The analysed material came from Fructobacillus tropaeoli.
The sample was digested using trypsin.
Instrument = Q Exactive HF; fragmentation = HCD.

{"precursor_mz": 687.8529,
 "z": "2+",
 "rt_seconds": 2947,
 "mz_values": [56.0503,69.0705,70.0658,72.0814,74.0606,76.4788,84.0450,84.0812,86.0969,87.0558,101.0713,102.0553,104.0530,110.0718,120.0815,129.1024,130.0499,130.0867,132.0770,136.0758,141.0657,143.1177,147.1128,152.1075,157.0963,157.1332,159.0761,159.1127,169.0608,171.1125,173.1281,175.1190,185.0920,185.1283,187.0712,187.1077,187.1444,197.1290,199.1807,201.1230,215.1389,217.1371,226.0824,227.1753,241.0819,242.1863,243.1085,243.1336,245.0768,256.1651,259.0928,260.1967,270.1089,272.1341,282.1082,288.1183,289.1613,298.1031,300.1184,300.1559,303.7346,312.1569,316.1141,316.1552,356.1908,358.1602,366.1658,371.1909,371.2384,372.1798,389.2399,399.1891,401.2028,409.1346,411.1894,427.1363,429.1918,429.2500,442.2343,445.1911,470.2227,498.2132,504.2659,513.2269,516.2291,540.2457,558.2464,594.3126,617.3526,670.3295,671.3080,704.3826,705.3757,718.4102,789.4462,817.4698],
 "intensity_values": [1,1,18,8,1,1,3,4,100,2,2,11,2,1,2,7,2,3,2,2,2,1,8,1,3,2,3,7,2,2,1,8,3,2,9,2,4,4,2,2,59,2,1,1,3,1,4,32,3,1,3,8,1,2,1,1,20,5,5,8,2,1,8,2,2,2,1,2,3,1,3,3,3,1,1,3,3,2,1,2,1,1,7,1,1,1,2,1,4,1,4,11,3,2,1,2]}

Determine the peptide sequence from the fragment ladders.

In neutral form, the 2+ precursor at m/z 687.8529 has a mass of 1373.691 Da.

From the C-terminus, the y series, with water plus one proton (19.018) as its origin:
y1 147.1128: +128.0950 = K
y2 260.1967: +113.0839 = L/I
y3 389.2399: +129.0432 = E
y4 504.2659: +115.0260 = D
y5 617.3526: +113.0867 = L/I
y6 704.3826: +87.0300 = S
y7 817.4698: +113.0872 = L/I
Gap from the last y ion to MH+: 557.23 = residues left unassigned

The b series goes from the N-terminus, and its starting value is a proton (1.007):
b2 243.1336: +242.1263 = a gap that fits E + L/I, or K + N (order open)
b3 300.1559: +57.0223 = G
b5 558.2464: +258.0905 = a mass that would fit E + E

Putting the steps together: <gap 242.1263>G<gap 258.0905>LSLDELK. This is not a full sequence. I and L are not distinguished.

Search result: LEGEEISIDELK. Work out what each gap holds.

- LE: calculated 242.127, observed 242.1263
- EE: calculated 258.085, observed 258.0905
Peptide mass: 1373.693 Da (calculated).

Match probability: 99%
Peaks accounted for:
mz,ion
84.0450,E-H2O immonium
84.0812,K-NH3 immonium
86.0969,L/I immonium
102.0553,E immonium
129.1024,y1-H2O
130.0867,y1-NH3
147.1128,y1
159.0761,internal EG-CO
169.0608,internal EG-H2O
173.1281,internal IS-CO
187.0712,internal EG
201.1230,internal IS
215.1389,a2
241.0819,internal EE-H2O
242.1863,y2-H2O
243.1336,b2
245.0768,internal DE
259.0928,internal EE
260.1967,y2
298.1031,internal EGE-H2O
300.1559,b3
316.1141,internal EGE
358.1602,internal IDE
372.1798,internal EEI
389.2399,y3
411.1894,b4-H2O
445.1911,internal SIDE
504.2659,y4
558.2464,b5
617.3526,y5
704.3826,y6
817.4698,y7